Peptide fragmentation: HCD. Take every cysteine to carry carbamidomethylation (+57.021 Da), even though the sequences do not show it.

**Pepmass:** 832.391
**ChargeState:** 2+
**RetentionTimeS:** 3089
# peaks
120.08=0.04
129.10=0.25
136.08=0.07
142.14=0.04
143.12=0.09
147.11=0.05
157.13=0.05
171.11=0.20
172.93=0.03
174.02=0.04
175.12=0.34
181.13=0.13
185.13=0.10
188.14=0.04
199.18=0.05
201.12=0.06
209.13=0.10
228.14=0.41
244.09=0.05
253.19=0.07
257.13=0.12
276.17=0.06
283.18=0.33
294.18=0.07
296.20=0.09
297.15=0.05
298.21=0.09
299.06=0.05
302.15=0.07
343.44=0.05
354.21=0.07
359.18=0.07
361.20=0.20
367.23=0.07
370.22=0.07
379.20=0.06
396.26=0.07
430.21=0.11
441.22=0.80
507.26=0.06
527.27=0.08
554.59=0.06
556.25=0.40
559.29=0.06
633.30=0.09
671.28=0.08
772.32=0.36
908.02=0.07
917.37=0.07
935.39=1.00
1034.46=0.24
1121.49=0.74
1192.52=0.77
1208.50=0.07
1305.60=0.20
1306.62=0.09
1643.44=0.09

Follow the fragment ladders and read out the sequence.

Precursor (2+) at m/z 832.391: neutral mass 1662.767 Da.

y ladder from the C-terminus, baseline water + proton = 19.018:
y1 175.12: +156.10 = R
y3 441.22: +266.10 = a gap that may be E + H (this step gives no order)
y4 556.25: +115.03 = D
y5 671.28: +115.03 = D
y6 772.32: +101.04 = T
y7 935.39: +163.07 = Y
y8 1034.46: +99.07 = V
y9 1121.49: +87.03 = S
y10 1192.52: +71.03 = A
y11 1305.60: +113.08 = L/I
Intact peptide (MH+) less the final y ion: 358.17 = an unread stretch

The b ladder begins at 1.007 (a proton) and is read from the N-terminus:
b2 171.11: +170.10 = a gap that may be A + V, or G + L/I (this step gives no order)
b3 228.14: +57.03 = G
b4 359.18: +131.04 = M

Putting the steps together: {170.10}GMLASVYTDD{266.10}R. This is not a full sequence. Any L could be I.

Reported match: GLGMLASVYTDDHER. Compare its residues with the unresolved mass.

170.10: GL, 170.106 by calculation
266.10: HE, 266.102 by calculation
Its calculated mass is 1662.767 Da, and the precursor gives 1662.767.

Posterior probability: 99%
Assigned peaks: 175.12 (y1), 441.22 (y3), 556.25 (y4), 671.28 (y5), 772.32 (y6), 935.39 (y7), 1034.46 (y8), 1121.49 (y9), 1192.52 (y10), 1305.60 (y11), 171.11 (b2), 228.14 (b3), 359.18 (b4), 917.37 (y7-H2O), 143.12 (a2), 157.13 (internal-LA-CO), 185.13 (internal-LA), 302.15 (internal-LGM), 136.08 (imm Y)